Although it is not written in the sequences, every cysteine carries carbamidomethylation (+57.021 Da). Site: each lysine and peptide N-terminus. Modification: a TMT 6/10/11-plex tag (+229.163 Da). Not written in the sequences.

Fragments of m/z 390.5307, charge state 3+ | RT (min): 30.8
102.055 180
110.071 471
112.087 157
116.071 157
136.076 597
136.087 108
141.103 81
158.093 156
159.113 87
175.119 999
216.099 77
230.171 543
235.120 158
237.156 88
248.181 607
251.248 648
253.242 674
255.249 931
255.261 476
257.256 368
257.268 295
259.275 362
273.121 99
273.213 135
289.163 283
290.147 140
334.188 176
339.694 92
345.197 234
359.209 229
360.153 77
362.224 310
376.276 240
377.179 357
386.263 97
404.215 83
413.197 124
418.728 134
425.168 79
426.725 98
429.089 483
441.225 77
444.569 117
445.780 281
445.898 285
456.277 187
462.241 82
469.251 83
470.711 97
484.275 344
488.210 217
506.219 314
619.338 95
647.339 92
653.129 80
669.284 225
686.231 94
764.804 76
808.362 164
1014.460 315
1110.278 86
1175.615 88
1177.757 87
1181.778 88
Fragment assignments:
175.119 → y1 +R
290.147 → y2 +D
377.179 → y3 +S
506.219 → y4 +E
669.284 → y5 +Y
413.197 → y6 2+ +R
345.197 → b1 +D
158.093 → y1-NH3
273.121 → y2-NH3
360.153 → y3-NH3
488.210 → y4-H2O
808.362 → y6-NH3
484.275 → b2-NH3
647.339 → b3-NH3
102.055 → imm. E
112.087 → imm. R-NH3
136.076 → imm. Y
230.171 → intact tag
Candidate peptides:
  DRYESDR [almost certain, 99%]
Modifications: only the fixed ones
Calculated mass: 1168.5676 Da
Precursor mass error: +2.3 ppm
Matched intensity: 33%
Observed mass: 1168.570 Da
Residues the ladder does not order: none

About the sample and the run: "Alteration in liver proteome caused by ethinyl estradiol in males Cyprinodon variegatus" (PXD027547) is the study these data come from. Derived from Cyprinodon variegatus. Enzyme used for proteolysis: trypsin. Which instrument? LTQ Orbitrap Elite.